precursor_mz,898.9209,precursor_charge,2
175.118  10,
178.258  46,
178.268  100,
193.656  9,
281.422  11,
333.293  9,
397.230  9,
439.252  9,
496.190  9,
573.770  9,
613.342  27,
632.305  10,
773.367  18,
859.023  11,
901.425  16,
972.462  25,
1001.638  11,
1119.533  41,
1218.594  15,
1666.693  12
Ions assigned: 175.118 [y1 +R], 613.342 [y6], 773.367 [y7 +C(+57.02)], 901.425 [y8 +Q], 972.462 [y9 +A], 1119.533 [y10 +F], 1218.594 [y11 +V]
Likeliest peptide: GGTFTDVFAQC(+57.02)PGGQVR
Match probability: 0.90
Close rivals: none close
Mods: carbamidomethylation on C11; Chemical formula: C77H117N23O25S; Precursor mass error: -2.2 ppm; Explained intensity: 37%; Backbone bonds with an ion: 7 of 16; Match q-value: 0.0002; Measured neutral mass: 1795.827 Da; Order not fixed by the main ion series: G1-D6, P12-V16

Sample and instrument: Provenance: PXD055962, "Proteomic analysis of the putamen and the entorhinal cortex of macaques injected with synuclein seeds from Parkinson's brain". Conditions of this sample: organism: Papio (baboon). Protease: trypsin. Spectra were acquired by HCD fragmentation; the instrument was Orbitrap Fusion Lumos.